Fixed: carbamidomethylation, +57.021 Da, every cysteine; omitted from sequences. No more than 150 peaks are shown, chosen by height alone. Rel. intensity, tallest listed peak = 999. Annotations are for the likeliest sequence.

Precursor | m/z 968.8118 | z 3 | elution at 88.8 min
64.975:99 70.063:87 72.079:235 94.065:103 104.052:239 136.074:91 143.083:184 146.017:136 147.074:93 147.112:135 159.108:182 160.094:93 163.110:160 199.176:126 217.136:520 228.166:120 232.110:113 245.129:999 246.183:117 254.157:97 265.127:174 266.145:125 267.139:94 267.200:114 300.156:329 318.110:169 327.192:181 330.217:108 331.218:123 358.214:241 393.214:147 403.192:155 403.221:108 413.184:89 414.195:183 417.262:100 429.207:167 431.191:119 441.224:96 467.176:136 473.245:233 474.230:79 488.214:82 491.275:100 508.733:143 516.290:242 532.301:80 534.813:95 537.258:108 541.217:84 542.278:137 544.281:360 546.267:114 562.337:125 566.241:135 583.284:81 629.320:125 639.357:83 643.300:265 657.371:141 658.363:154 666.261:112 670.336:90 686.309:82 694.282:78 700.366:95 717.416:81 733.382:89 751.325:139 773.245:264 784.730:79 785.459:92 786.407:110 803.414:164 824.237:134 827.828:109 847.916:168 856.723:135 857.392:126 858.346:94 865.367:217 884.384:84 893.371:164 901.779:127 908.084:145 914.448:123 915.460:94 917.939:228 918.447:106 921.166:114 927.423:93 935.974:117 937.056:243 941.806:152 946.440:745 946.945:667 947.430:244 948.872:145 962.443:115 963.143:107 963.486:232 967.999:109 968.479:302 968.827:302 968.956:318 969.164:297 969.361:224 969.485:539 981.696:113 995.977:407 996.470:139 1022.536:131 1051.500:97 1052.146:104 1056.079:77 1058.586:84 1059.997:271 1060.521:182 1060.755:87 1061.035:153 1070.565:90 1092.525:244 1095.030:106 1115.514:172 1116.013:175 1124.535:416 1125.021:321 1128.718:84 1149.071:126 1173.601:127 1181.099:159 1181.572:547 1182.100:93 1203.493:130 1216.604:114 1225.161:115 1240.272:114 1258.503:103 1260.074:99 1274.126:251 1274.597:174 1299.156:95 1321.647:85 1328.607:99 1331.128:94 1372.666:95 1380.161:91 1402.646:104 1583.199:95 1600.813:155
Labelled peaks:
147.112  y1 +K
246.183  y2 +V
393.214  y3 +M[Oxidation]
508.733  y9++
566.241  y10++ +D
1402.646  y13 +VTA
917.939  y17++
946.440  y18++ +G
995.977  y19++ +V
1059.997  y20++ +Q
1124.535  y21++ +E
1181.099  y22++ +I
1216.604  y23++ +A
1274.126  y24++ +D
245.129  b2 +MI
358.214  b3 +L
473.245  b4 +D
544.281  b5 +A
657.371  b6 +I
786.407  b7 +E
914.448  b8 +Q
1070.565  b10 +VG
431.191  y8-H2O++
1051.500  y20-NH3++
1115.514  y21-H2O++
1149.071  y22-CH4SO++
1321.647  y25-H2O++
639.357  b6-H2O
217.136  a2
330.217  a3
516.290  a5
963.143  parent-NH3+++
300.156  internal LDA
72.079  Imm-V
104.052  Imm-M
136.074  Imm-Y
918.447  y17++ isotope
946.945  y18++ isotope
1116.013  y21-H2O++ isotope
Peptide candidates:
1) MILDAIEQVGGIYVVTADHGNAEDM[Oxidation]VK	high, 98%
Mods: oxidation on M25
Monoisotopic mass: 2903.4045 Da
Precursor error: +3.1 ppm
Matched intensity: 37%
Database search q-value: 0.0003
Protein: 2,3-bisphosphoglycerate-independent phosphoglycerate mutase (L484_022764, W9SCE4)
Location: 454-480
Neutral mass: 2903.414 Da
Stretches of unproven order: M1-I2, G11-V14, V15-A17, H19-D24

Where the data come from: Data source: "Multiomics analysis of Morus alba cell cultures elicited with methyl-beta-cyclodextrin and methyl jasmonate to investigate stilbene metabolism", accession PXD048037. Sample species: Morus alba. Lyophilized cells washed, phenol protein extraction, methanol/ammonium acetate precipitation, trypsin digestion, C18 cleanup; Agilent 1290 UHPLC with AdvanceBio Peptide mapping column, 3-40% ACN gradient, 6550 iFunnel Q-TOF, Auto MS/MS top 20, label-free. Sample details: material: suspension culture cells; extract: total protein, phenol extraction, tryptic digest. Enzymatic digestion was performed using trypsin. Fragmentation was carried out by CID, with 6550 iFunnel Q-TOF LC/MS as the instrument.